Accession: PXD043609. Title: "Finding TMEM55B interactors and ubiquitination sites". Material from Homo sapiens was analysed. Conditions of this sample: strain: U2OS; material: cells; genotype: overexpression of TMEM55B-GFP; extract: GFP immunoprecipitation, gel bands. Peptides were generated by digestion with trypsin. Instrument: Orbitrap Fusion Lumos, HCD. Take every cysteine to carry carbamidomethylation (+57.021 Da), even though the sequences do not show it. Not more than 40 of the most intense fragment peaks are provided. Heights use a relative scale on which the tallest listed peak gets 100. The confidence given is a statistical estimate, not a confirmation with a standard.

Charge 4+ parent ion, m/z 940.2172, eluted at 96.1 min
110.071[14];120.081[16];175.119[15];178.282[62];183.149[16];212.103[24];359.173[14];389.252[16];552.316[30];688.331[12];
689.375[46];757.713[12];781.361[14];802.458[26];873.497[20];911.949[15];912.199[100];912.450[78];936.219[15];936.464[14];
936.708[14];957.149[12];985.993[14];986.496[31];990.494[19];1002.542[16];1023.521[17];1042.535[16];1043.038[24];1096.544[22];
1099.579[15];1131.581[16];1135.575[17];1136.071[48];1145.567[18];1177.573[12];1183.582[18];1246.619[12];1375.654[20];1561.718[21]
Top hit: IPNFW[+31.9898]VTTFVNHPQVSALLGEEDEEALHYLTR - 75%
Assignments:
| m/z | ion |
|---|---|
| 110.071 | imm(H) |
| 120.081 | imm(F) |
| 175.119 | y1 |
| 183.149 | a2 |
| 212.103 | internal PN |
| 359.173 | internal PNF |
| 389.252 | y3 |
| 552.316 | y4 |
| 688.331 | y11²⁺ |
| 689.375 | y5 |
| 781.361 | y13²⁺ |
| 802.458 | y6 |
| 873.497 | y7 |
| 911.949 | y31⁴⁺ |
| 985.993 | b17²⁺ |
| 986.496 | b17²⁺ isotope |
| 990.494 | y26³⁺ |
| 1002.542 | y8 |
| 1023.521 | y27³⁺ |
| 1042.535 | b18²⁺ |
| 1043.038 | b18²⁺ isotope |
| 1131.581 | y9 |
| 1135.575 | y20²⁺ |
| 1246.619 | y10 |
| 1375.654 | y11 |
| 1561.718 | y13 |